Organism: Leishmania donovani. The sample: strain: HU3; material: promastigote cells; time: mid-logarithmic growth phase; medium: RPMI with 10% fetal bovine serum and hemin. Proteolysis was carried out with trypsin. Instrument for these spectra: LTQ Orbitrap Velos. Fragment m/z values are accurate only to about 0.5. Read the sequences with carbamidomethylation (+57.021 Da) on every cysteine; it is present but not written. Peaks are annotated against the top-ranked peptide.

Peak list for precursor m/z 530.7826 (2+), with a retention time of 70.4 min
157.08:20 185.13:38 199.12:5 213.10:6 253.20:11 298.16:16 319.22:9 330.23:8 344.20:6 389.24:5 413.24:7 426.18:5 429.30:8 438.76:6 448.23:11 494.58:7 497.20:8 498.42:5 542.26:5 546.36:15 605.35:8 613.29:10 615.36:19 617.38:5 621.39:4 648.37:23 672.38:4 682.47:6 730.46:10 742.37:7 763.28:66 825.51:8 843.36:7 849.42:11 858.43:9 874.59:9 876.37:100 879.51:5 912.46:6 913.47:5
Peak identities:
y(3) +TAK	319.22
y(4) +E	448.23
y(6) +EA	648.37
y(7) +D	763.28
y(8) +L	876.37
y(8) 2+	438.76
b(2) +AL	185.13
b(3) +L	298.16
b(4) +D	413.24
b(5) +E	542.26
b(6) +A	613.29
b(7) +E	742.37
b(8) +T	843.36
y(8)-H2O	858.43
b(8)-H2O	825.51
a(2)	157.08
Ranked matches:
* ALLDEAETAK (confidence 99%)
Molecular formula: C45H77N11O18 | Calculated monoisotopic mass: 1059.5448 Da | Mass error: +5.5 ppm | Explained intensity: 66%